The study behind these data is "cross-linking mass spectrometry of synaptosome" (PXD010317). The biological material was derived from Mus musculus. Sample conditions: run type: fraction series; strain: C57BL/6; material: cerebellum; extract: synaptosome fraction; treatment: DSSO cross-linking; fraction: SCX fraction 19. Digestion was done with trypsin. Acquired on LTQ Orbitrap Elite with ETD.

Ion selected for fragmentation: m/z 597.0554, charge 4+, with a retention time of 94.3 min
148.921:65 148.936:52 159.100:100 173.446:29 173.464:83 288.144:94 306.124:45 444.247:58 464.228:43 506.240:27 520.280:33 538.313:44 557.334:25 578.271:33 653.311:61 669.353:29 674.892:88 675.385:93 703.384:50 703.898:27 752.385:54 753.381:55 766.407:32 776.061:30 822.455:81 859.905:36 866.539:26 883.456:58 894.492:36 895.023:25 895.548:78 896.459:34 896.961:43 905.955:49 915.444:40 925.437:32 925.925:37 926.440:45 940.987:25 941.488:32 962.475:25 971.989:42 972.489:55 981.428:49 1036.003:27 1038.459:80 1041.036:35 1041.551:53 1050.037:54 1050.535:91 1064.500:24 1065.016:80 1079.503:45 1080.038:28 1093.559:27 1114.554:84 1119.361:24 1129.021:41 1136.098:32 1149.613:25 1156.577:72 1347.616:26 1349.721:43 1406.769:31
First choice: QC(cam)LSFC(cam)PAGVPIRDPNIRER
Estimated confidence: firm, 99%
Calculated mass: 2384.1842 Da
Error: +3.5 ppm
Protein: Lymphocyte antigen 6C1 (Ly6c1, P0CW02)
Species: Mus musculus
Measured neutral mass: 2384.192 Da
Order not shown by the fragments: Q1-C2, L3-S4, C6-A8, V10-I12, D14-N16
Fragment ions:
m/z 159.100: z1
m/z 288.144: z2
m/z 306.124: c2
m/z 444.247: z3
m/z 506.240: c4
m/z 520.280: z8++
m/z 557.334: z4
m/z 653.311: c5
m/z 674.892: z11++
m/z 703.384: z12++
m/z 752.385: c13++
m/z 883.456: z7
m/z 915.444: c16++
m/z 940.987: z16++
m/z 941.488: z16++ isotope
m/z 971.989: c17++
m/z 972.489: c17++ isotope
m/z 981.428: c8
m/z 1038.459: c9
m/z 1041.036: z18++
m/z 1050.037: c18++
m/z 1050.535: c18++ isotope
m/z 1114.554: c19++